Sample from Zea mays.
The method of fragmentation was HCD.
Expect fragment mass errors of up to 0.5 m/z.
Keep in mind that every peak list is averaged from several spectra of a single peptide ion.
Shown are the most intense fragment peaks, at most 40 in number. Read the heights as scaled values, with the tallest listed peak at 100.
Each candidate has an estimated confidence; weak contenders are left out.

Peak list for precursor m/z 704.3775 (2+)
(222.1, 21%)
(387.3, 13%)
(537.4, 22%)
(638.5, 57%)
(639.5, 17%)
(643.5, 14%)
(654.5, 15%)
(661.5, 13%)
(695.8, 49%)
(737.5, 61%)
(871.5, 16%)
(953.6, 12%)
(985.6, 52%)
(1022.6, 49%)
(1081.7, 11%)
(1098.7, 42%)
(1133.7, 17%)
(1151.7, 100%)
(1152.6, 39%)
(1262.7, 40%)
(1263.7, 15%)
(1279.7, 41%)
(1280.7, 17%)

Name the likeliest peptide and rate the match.
KQEEGVVTNLYK - confident

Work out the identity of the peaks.
1151.7 is y10+ | 737.5 is y6+ | 638.5 is y5+ | 985.6 is b9+ | 695.8 is precursor-H2O++ | 1022.6 is y9+ | 1098.7 is b10+ | 1279.7 is y11+ | 1262.7 is y11-NH3+ | 1152.6 is y10+ M+1 | 537.4 is y4+ | 1133.7 is y10-H2O+ | 1280.7 is y11+ M+1 | 639.5 is y5+ M+1 | 871.5 is b8+ | 1263.7 is y11-NH3+ M+1 | 654.5 is b6-NH3+ | 643.5 is a6+ | 1081.7 is b10-NH3+

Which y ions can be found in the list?
y4, y5, y6, y9, y10 and y11.

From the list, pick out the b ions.
b8, b9 and b10.

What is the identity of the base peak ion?
The peak at m/z 1151.7 comes from y10+, that is, the last 10 residues (EEGVVTNLYK), charge 1+.

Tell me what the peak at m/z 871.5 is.
Identity of m/z 871.5: b8+ - the first 8 residues (KQEEGVVT), charge 1+.